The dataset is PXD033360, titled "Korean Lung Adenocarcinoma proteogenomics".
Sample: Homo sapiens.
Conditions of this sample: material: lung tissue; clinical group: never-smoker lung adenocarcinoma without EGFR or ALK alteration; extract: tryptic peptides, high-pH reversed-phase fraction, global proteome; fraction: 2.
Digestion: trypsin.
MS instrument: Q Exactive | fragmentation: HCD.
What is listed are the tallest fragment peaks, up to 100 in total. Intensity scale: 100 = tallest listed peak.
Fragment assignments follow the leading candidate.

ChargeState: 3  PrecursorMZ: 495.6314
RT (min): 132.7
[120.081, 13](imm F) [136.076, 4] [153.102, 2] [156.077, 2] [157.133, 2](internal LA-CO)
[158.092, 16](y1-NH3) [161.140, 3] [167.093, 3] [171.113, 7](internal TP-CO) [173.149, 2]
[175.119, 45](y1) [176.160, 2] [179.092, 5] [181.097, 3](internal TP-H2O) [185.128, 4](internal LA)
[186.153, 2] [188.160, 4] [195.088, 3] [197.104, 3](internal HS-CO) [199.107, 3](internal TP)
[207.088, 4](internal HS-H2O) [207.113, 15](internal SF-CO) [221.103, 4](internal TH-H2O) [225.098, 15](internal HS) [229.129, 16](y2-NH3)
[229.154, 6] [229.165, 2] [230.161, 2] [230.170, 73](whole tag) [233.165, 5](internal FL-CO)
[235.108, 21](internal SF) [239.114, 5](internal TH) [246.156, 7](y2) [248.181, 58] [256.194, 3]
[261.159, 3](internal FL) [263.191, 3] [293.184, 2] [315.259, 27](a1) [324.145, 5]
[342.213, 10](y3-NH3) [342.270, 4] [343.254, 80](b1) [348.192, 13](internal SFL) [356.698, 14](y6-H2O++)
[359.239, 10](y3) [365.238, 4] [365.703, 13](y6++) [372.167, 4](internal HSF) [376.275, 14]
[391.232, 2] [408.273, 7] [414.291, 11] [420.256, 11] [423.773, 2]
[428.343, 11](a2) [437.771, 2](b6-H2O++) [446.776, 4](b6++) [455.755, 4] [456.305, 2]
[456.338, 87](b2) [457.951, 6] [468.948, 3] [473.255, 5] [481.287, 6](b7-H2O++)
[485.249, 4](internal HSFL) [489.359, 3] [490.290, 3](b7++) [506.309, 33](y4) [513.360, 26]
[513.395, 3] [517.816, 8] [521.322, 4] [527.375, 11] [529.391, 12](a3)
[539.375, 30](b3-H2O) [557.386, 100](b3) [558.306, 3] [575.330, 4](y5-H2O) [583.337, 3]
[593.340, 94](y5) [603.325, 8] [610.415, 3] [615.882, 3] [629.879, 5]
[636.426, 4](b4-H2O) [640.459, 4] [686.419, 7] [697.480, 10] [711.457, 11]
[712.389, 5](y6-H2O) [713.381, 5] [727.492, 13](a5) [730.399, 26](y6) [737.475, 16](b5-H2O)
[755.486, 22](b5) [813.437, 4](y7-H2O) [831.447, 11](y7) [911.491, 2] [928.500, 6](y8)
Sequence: (tmt)-LLTPTHSFLAR
Match confidence: near certain
Could also be: none
Modified residues: a TMT 6/10/11-plex tag on the N-terminus | Monoisotopic mass: 1483.8714 Da | Precursor mass error: +0.7 ppm | Share of listed intensity explained: 75% | Bond coverage: 10 of 10 | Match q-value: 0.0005 | Protein match: Ensconsin (MAP7, Q14244) | Protein positions: 229-239 | Precursor neutral mass: 1483.872 Da